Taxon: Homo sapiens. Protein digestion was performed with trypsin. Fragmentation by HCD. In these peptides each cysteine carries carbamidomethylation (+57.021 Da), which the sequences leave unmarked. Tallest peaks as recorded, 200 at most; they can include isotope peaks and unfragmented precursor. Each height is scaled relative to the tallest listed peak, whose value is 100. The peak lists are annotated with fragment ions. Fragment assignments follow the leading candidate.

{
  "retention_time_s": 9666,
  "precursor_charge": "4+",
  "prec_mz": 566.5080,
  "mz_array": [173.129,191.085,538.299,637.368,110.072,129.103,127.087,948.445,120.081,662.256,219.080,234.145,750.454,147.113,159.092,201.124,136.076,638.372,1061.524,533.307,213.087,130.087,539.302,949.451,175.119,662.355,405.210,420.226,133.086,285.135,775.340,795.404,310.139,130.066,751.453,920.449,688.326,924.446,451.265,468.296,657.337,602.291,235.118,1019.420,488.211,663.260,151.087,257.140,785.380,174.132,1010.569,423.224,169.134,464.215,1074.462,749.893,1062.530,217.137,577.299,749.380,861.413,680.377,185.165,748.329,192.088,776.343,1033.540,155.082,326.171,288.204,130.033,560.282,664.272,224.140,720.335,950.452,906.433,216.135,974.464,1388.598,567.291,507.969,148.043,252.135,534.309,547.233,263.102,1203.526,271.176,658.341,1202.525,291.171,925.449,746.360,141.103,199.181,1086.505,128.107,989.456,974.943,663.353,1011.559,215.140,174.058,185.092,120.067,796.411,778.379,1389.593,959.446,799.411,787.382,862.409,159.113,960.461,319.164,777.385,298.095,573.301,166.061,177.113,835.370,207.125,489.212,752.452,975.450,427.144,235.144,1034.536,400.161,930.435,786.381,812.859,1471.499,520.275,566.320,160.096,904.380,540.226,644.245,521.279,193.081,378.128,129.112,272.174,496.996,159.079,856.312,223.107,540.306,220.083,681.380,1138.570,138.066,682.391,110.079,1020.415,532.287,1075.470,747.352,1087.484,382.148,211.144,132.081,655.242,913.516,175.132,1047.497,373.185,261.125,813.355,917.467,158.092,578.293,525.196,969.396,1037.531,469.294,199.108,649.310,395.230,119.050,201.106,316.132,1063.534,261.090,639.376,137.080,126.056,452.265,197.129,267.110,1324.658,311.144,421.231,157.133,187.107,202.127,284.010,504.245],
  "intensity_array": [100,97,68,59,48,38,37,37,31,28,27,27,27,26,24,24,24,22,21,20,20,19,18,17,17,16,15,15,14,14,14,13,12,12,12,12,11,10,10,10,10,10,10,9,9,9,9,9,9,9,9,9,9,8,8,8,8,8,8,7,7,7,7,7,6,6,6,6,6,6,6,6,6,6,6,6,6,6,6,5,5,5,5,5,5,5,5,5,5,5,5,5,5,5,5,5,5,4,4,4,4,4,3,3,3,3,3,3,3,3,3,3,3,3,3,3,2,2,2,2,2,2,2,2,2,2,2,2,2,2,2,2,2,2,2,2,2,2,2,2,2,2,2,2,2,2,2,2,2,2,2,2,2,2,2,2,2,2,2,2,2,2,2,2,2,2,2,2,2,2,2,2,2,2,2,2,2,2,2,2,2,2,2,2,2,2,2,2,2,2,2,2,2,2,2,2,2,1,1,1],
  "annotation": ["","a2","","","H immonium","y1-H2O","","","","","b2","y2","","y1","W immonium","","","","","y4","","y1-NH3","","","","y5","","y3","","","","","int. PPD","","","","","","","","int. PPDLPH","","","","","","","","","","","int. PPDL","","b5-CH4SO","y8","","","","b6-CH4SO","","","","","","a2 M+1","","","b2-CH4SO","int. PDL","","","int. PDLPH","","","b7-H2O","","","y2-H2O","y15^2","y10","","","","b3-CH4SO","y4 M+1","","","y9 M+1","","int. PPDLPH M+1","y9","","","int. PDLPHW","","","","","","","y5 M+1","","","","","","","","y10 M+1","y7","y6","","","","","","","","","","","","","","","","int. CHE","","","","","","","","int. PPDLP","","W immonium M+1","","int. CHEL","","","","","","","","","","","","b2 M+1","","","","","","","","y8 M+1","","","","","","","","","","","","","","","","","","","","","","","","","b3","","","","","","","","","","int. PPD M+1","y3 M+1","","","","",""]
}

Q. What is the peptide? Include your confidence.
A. {"M[Oxidation]APPDLPHWQDCHELWSK": "99%"}

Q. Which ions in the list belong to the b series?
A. b2 and b3.

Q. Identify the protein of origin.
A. Cyclin-dependent kinase 12 (CDK12, Q9NYV4), residues 1028 to 1045.